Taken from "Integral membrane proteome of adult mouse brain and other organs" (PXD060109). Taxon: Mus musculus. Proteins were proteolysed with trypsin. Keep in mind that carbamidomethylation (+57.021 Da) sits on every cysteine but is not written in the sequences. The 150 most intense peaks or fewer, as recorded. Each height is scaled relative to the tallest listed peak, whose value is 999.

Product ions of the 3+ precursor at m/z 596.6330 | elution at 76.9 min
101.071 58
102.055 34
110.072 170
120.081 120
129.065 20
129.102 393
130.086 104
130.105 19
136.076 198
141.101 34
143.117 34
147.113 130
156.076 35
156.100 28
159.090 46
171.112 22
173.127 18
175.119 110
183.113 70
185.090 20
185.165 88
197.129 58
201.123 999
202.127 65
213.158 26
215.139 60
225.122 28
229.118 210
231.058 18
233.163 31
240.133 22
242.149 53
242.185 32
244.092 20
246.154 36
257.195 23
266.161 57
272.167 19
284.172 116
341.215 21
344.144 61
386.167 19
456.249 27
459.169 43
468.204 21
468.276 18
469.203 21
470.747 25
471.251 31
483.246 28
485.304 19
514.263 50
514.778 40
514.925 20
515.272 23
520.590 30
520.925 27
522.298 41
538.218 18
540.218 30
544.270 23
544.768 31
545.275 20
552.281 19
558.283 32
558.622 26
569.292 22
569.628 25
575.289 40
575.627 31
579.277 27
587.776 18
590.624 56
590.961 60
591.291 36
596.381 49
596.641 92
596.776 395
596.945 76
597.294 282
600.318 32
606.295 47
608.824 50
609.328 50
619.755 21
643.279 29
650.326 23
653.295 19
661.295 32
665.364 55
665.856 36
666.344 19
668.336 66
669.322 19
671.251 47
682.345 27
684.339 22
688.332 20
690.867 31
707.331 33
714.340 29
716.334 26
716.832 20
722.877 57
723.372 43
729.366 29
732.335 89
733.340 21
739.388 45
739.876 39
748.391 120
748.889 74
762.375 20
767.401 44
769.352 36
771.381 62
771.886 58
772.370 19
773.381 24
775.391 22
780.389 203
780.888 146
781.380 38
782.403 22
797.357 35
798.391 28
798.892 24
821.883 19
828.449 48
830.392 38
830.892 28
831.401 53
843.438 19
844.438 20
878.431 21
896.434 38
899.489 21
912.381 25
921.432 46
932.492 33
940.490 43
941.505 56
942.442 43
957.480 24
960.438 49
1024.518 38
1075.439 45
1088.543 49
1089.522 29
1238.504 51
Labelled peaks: 147.113 y1, 284.172 y2, 514.263 y4, 661.295 y5, 732.335 y6, 831.401 y7, 960.438 y8, 1088.543 y9, 544.768 y9 2+, 608.824 y10 2+, 665.364 y11 2+, 722.877 y12 2+, 780.389 y13 2+, 229.118 b2, 344.144 b3, 459.169 b4, 828.449 b7, 957.480 b8, 688.332 b12 2+, 129.102 y1-H2O, 130.086 y1-NH3, 266.161 y2-H2O, 597.294 y5-CH4SO, 643.279 y5-H2O, 668.336 y6-CH4SO, 767.401 y7-CH4SO, 942.442 y8-H2O, 748.391 y13-CH4SO 2+, 771.381 y13-H2O 2+, 682.345 b6-H2O, 201.123 a2, 590.624 parent-H2O 3+, 143.117 internal VA-CO, 171.112 internal VA, 242.185 internal LK, 257.195 internal KK, 102.055 imm(E), 110.072 imm(H), 130.105 y1-H2O 13C, 202.127 a2 13C, 590.961 parent-H2O 3+ 13C, 591.291 parent-H2O 3+ 13C2, 609.328 y10 2+ 13C, 723.372 y12 2+ 13C, 733.340 y6 13C, 748.889 y13-CH4SO 2+ 13C, 771.886 y13-H2O 2+ 13C, 780.888 y13 2+ 13C
Plausible peptides:
- DLDDLKKEVAM(ox)TEHK	99%
Modifications: oxidation on M11
Precursor error: +0.0 ppm
Bond coverage: 13 of 14
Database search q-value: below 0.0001
Protein match: Sodium/potassium-transporting ATPase subunit alpha-3 (Atp1a3, Q6PIC6)
Residues: 21-35
Species: Mus musculus
Order not shown by the fragments: D1-L2